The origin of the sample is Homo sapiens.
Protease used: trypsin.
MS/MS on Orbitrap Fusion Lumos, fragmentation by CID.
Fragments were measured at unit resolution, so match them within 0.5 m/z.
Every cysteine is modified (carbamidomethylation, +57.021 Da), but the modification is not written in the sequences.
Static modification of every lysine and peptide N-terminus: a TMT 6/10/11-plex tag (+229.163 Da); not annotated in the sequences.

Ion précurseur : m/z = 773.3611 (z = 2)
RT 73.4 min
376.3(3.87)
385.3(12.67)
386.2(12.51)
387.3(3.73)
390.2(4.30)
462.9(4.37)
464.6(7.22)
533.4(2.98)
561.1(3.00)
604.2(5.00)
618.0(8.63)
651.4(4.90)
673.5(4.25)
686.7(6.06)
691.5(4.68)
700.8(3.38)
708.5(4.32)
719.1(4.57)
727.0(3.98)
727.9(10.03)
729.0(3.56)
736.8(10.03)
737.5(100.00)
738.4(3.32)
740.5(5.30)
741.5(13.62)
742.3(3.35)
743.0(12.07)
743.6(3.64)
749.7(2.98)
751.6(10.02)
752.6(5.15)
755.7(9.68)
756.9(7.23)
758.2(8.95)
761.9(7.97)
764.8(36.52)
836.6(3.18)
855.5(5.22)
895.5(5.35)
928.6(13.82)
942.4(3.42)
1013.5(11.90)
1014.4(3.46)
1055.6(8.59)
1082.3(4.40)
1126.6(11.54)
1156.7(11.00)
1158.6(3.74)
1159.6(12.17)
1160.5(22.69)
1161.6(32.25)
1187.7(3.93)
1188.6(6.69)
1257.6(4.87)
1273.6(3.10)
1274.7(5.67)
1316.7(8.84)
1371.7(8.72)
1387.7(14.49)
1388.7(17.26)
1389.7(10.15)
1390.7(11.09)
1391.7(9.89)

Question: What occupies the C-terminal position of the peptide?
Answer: R, that is, arginine.

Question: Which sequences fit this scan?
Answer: CTCGFSAIMNR
Assignment confidence: 99%

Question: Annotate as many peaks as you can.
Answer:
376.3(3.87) [n/a]
385.3(12.67) [n/a]
386.2(12.51) [n/a]
387.3(3.73) [n/a]
390.2(4.30) [b1]
462.9(4.37) [n/a]
464.6(7.22) [n/a]
533.4(2.98) [y4]
561.1(3.00) [n/a]
604.2(5.00) [n/a]
618.0(8.63) [n/a]
651.4(4.90) [b3]
673.5(4.25) [y6-H2O]
686.7(6.06) [n/a]
691.5(4.68) [y6]
700.8(3.38) [n/a]
708.5(4.32) [b4]
719.1(4.57) [n/a]
727.0(3.98) [n/a]
727.9(10.03) [n/a]
729.0(3.56) [n/a]
736.8(10.03) [n/a]
737.5(100.00) [n/a]
738.4(3.32) [n/a]
740.5(5.30) [n/a]
741.5(13.62) [n/a]
742.3(3.35) [n/a]
743.0(12.07) [n/a]
743.6(3.64) [n/a]
749.7(2.98) [n/a]
751.6(10.02) [n/a]
752.6(5.15) [n/a]
755.7(9.68) [n/a]
756.9(7.23) [n/a]
758.2(8.95) [n/a]
761.9(7.97) [n/a]
764.8(36.52) [parent-H2O++]
836.6(3.18) [n/a]
855.5(5.22) [b5]
895.5(5.35) [y8]
928.6(13.82) [n/a]
942.4(3.42) [b6]
1013.5(11.90) [b7]
1014.4(3.46) [b7 M+1]
1055.6(8.59) [y9]
1082.3(4.40) [n/a]
1126.6(11.54) [b8]
1156.7(11.00) [y10]
1158.6(3.74) [n/a]
1159.6(12.17) [n/a]
1160.5(22.69) [n/a]
1161.6(32.25) [n/a]
1187.7(3.93) [n/a]
1188.6(6.69) [n/a]
1257.6(4.87) [b9]
1273.6(3.10) [n/a]
1274.7(5.67) [n/a]
1316.7(8.84) [n/a]
1371.7(8.72) [b10]
1387.7(14.49) [n/a]
1388.7(17.26) [n/a]
1389.7(10.15) [n/a]
1390.7(11.09) [n/a]
1391.7(9.89) [n/a]

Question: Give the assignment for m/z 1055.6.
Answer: The ion y9 gives the peak at m/z 1055.6; it corresponds to the last 9 residues (CGFSAIMNR), charge 1+.

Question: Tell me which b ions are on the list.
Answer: b1, b3, b4, b5, b6, b7, b8, b9 and b10.

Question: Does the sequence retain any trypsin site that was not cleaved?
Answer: It has none.

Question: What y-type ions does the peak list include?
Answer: y4, y6, y8, y9 and y10.